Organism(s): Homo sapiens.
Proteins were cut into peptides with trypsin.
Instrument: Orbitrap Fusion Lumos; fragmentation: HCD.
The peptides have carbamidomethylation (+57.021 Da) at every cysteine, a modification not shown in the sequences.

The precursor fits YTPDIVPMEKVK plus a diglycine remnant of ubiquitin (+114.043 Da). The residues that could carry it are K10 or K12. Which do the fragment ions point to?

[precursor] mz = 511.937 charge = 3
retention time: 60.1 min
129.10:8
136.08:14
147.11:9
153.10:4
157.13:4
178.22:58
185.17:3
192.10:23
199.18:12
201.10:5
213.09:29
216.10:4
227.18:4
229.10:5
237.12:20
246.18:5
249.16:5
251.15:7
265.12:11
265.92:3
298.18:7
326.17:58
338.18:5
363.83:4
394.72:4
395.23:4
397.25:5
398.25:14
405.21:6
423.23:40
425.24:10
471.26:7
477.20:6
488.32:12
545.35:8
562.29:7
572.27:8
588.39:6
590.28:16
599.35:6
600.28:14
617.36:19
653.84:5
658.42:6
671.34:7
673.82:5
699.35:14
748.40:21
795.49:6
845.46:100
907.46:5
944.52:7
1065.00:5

With the modification on K10 there is a fit to y1 at 147.11 and y2 at 246.18; with it on K12 there is not. K10 carries the modification: YTPDIVPMEK(+114.04)VK.

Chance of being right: 99%
Peaks accounted for:
* 129.10 = y1-H2O
* 136.08 = imm(Y)
* 147.11 = y1
* 201.10 = int. PM-CO
* 213.09 = int. PD
* 229.10 = int. PM
* 237.12 = a2
* 246.18 = y2
* 265.12 = b2
* 326.17 = int. PDI
* 423.23 = y6++
* 425.24 = int. PDIV
* 471.26 = int. EK(+114.04)V
* 477.20 = b4
* 488.32 = y3
* 562.29 = a5
* 572.27 = b5-H2O
* 590.28 = b5
* 599.35 = y4-H2O
* 600.28 = int. PMEK(+114.04)
* 617.36 = y4
* 671.34 = b6-H2O
* 699.35 = int. PMEK(+114.04)V
* 748.40 = y5
* 845.46 = y6
* 944.52 = y7